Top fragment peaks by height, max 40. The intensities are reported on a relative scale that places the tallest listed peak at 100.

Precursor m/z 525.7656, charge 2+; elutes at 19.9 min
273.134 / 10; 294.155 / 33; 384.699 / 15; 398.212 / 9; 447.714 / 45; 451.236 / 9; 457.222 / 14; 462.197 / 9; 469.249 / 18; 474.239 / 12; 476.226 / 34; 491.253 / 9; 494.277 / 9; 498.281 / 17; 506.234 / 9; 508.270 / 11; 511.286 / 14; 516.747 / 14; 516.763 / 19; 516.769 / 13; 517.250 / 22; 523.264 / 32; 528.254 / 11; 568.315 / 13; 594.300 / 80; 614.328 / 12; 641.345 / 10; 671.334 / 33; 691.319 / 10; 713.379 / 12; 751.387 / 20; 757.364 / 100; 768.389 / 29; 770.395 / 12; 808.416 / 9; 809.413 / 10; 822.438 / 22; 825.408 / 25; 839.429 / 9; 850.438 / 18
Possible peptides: {"VGHYAYANR": 0.90}
Chemical formula: C47H67N15O13; Calculated monoisotopic mass: 1049.5043 Da; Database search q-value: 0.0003
Assigned peaks: 294.155 is b3+ | 447.714 is y7++ | 457.222 is b4+ | 476.226 is y8++ | 506.234 is y4-NH3+ | 516.747 is precursor-H2O++ | 517.250 is precursor-NH3++ | 523.264 is y4+ | 528.254 is b5+ | 594.300 is y5+ | 691.319 is b6+ | 757.364 is y6+

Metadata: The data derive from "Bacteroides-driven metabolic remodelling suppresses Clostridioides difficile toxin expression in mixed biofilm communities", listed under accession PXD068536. Sample: Phocaeicola dorei CL02T00C15. Recorded for this sample: strain: CL02T00C15; medium: SAB+ broth. The proteins were cleaved with trypsin. Acquisition instrument: timsTOF Pro.